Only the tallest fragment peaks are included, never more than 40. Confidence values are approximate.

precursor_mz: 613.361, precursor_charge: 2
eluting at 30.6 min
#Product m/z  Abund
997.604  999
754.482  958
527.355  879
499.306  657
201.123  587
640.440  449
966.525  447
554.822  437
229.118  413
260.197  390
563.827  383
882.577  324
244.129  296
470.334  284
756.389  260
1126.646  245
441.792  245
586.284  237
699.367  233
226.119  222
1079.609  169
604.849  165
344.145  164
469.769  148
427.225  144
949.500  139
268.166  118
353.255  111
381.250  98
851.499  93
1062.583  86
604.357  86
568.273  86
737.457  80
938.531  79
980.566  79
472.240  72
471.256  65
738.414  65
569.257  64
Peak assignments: 260.197 -> y_2, 470.334 -> y_4, 527.355 -> y_5, 640.440 -> y_6, 754.482 -> y_7, 882.577 -> y_8, 441.792 -> y_8++, 997.604 -> y_9, 499.306 -> y_9++, 1126.646 -> y_10, 563.827 -> y_10++, 229.118 -> b_2, 344.145 -> b_3, 472.240 -> b_4, 586.284 -> b_5, 699.367 -> b_6, 756.389 -> b_7, 427.225 -> b_8++, 966.525 -> b_9, 1079.609 -> b_10, 737.457 -> y_7-NH3, 554.822 -> y_10-H2O++, 568.273 -> b_5-H2O, 569.257 -> b_5-NH3, 949.500 -> b_9-NH3, 1062.583 -> b_10-NH3, 201.123 -> a_2, 938.531 -> a_9, 604.357 -> p-H2O++, 604.849 -> p-NH3++, 244.129 -> internal-DK, 268.166 -> internal-IGP, 381.250 -> internal-IGPL, 471.256 -> internal-DKNI
Potential peptides:
1. VEDKNIGPLIK	0.99
Chemical formula: C55H96N14O17
Calculated mass: 1224.7078 Da
Matched intensity: 94%
Protein: NADH-ubiquinone oxidoreductase 78 kDa subunit, mitochondrial (CTHT_0005960, G0RYA1)
Position in protein: 172-182
Taxon: Chaetomium thermophilum
Peptide ends: one end was not made by the enzyme

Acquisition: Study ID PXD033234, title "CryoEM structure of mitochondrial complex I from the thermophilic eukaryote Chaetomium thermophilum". The sample originates from Thermochaetoides thermophila. Recorded for this sample: material: purified mitochondrial complex I. The proteins had been digested by trypsin. Spectra were acquired by HCD fragmentation; the instrument was Orbitrap Fusion Lumos.